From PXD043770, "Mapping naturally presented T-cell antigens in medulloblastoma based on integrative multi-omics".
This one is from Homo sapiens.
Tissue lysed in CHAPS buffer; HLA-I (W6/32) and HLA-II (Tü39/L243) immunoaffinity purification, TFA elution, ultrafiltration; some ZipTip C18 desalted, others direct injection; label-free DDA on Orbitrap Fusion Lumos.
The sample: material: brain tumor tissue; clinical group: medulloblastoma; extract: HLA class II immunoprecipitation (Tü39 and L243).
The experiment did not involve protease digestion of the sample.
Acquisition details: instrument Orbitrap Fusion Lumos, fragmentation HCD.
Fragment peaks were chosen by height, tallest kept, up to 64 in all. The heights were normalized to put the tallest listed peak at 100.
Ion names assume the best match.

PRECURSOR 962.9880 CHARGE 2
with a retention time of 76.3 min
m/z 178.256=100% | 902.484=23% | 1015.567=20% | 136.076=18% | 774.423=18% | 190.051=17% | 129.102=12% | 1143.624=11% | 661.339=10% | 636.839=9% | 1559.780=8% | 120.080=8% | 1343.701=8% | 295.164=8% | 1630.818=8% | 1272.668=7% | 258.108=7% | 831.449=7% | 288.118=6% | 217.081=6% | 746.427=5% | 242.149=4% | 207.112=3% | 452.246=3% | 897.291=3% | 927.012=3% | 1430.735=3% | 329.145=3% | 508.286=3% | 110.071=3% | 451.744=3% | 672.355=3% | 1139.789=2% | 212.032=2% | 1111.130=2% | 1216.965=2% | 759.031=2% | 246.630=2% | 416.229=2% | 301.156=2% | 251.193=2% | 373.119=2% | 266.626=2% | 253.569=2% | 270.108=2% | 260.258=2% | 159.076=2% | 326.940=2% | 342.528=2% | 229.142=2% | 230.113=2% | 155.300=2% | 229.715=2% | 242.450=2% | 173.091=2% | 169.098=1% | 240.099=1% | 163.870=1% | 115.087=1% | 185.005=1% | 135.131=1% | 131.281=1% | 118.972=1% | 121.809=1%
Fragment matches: 295.164 (y2); 661.339 (b6); 774.423 (b7); 831.449 (b8); 902.484 (b9); 451.744 (b9++); 1015.567 (b10); 508.286 (b10++); 1143.624 (b11); 1272.668 (b12); 636.839 (b12++); 1343.701 (b13); 672.355 (b13++); 1430.735 (b14); 1559.780 (b15); 1630.818 (b16); 746.427 (a7); 159.076 (internal-SA); 217.081 (internal-SE); 230.113 (internal-SAA); 240.099 (internal-QE-H2O); 242.149 (internal-LQ); 258.108 (internal-QE); 270.108 (internal-EAS-H2O); 288.118 (internal-EAS); 329.145 (internal-QEA); 120.080 (immonium F); 136.076 (immonium Y)
Shortlist:
1. RFQSAAIGALQEASEAYL (high)
Mods: none
Molecular formula: C85H133N23O28
Cleavages seen: 11 of 17
Neutral mass: 1923.961 Da